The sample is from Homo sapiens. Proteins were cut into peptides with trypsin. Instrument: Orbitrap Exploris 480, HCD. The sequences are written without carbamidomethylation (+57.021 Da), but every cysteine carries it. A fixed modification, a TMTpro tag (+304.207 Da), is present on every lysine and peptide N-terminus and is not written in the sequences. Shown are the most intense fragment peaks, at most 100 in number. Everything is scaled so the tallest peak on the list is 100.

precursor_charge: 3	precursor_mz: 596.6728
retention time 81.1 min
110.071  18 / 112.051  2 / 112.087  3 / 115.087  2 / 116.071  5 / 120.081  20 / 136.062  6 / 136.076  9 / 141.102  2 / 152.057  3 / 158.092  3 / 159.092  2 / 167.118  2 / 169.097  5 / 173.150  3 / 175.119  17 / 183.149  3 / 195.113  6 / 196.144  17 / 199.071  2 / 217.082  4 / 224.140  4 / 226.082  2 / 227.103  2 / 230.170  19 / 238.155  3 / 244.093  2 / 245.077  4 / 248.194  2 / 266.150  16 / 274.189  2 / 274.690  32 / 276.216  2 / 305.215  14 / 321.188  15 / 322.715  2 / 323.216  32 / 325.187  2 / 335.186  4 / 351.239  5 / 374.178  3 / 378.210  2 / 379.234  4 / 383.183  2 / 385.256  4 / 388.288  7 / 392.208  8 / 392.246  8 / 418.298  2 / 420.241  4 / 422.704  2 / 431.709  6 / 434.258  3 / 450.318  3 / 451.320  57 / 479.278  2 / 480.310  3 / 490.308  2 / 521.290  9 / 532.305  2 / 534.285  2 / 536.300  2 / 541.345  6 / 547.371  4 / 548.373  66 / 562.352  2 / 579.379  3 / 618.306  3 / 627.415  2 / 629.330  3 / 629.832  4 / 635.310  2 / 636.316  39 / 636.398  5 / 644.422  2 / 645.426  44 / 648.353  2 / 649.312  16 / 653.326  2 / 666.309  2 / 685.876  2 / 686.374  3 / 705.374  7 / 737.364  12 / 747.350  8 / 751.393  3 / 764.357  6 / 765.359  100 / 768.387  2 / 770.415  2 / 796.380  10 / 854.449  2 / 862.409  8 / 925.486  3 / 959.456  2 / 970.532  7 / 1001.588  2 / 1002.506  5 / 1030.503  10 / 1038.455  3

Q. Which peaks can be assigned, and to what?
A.
mz,ion
765.359,b4
548.373,y2
451.320,y1
645.426,y3
636.316,b3
274.690,y2(2+)
323.216,y3(2+)
266.150,internal PPA
305.215,whole tag
737.364,a4
1030.503,b7
521.290,b2
747.350,b4-H2O
392.246,b1
862.409,b5
195.113,internal PP
169.097,internal PA
1002.506,a7
379.234,internal PPAL
217.082,internal ED-CO
245.077,internal ED
618.306,b3-H2O
959.456,b6
227.103,internal EP
167.118,internal PP-CO
627.415,y3-H2O
141.102,internal PA-CO

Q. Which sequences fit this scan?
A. SEDEPPALPPK
Match probability: 99%

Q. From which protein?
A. Epidermal growth factor receptor substrate 15 (EPS15, P42566), residues 764 to 774.

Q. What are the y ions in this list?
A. y1, y2 and y3.

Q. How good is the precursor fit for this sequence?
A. We calculate m/z 596.6727, so the error is +0.2 ppm.

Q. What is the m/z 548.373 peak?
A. m/z 548.373 is assigned as y2, that is, the last 2 residues (PK), charge 1+.